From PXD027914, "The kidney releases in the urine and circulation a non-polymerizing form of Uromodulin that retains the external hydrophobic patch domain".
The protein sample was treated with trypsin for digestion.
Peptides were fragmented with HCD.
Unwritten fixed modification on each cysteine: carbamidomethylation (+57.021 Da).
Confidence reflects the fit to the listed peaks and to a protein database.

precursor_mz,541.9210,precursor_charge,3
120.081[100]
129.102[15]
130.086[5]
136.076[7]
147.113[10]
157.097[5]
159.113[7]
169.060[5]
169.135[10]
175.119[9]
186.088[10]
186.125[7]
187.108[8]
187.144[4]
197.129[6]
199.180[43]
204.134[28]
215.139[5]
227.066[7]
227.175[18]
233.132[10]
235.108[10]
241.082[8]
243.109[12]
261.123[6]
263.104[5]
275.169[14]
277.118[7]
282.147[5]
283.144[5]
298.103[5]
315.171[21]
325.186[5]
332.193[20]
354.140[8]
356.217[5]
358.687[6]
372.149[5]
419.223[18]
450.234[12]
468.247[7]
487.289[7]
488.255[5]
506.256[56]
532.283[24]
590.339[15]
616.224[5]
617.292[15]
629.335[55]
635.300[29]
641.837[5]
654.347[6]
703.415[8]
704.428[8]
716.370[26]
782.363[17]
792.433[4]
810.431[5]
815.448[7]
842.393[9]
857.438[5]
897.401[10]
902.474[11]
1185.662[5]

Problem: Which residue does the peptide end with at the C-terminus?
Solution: K, that is, lysine.

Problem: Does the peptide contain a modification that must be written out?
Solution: No.

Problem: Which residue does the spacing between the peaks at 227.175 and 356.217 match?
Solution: Peak-to-peak difference 129.042; matches glutamate (E), residue mass 129.043.

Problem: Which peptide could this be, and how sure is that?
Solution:
1. LLEGGQEDFESSGAGK (0.99)

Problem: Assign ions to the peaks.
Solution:
- 120.081: immonium F
- 506.256: y6
- 199.180: a2
- 635.300: y7
- 204.134: y2
- 315.171: y4-NH3
- 332.193: y4
- 227.175: b2
- 419.223: y5
- 782.363: y8
- 617.292: y7-H2O
- 129.102: y1-H2O
- 275.169: y3
- 243.109: int(GGQ)
- 897.401: y9
- 186.088: int(GQ)
- 147.113: y1
- 235.108: int(DF-CO)
- 842.393: b8
- 187.108: y2-NH3
- 186.125: y2-H2O
- 277.118: int(FE)
- 263.104: int(DF)
- 130.086: y1-NH3
- 372.149: int(EGGQ)
- 356.217: b3

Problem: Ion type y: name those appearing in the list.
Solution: y1, y2, y3, y4, y5, y6, y7, y8 and y9.